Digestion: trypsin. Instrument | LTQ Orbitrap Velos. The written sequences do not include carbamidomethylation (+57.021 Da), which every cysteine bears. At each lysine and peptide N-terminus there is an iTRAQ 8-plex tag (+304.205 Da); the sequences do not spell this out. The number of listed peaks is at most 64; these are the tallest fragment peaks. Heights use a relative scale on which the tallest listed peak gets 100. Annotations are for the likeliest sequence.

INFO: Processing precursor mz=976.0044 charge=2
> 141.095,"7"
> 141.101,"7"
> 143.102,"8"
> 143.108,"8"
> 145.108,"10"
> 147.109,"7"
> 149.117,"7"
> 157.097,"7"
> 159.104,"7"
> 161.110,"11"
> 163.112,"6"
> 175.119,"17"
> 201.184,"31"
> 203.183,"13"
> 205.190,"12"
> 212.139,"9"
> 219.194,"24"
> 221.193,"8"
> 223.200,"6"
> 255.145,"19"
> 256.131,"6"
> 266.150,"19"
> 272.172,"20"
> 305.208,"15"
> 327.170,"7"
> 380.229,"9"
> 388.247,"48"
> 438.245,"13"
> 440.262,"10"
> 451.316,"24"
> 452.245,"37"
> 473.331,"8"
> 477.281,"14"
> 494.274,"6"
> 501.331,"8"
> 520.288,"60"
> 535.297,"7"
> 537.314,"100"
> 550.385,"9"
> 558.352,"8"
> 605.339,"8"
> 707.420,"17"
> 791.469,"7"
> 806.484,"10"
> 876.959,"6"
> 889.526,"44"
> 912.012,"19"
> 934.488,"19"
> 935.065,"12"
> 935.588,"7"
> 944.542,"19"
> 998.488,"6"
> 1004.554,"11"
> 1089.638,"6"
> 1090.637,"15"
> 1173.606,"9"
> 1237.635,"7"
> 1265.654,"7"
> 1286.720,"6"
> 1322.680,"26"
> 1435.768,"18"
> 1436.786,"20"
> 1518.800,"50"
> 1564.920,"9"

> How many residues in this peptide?
15 residues.

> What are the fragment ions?
| m/z | ion |
|---|---|
| 175.119 | y1 |
| 272.172 | y2 |
| 440.262 | y4 |
| 537.314 | y5 |
| 707.420 | y7 |
| 806.484 | y8 |
| 452.245 | b1 |
| 998.488 | b6 |
| 255.145 | y2-NH3 |
| 520.288 | y5-NH3 |
| 889.526 | y9-CH4SO |
| 1004.554 | y10-CH4SO |
| 1322.680 | y13-CH4SO |
| 1435.768 | y14-CH4SO |
| 501.331 | b2-CH4SO |
| 558.352 | b3-CH4SO |
| 934.488 | b6-CH4SO |
| 266.150 | internal PPA |

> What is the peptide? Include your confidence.
M(+15.99)LGNFDM(+15.99)VGIPPAPR
Est. probability: 99%
Close rivals: none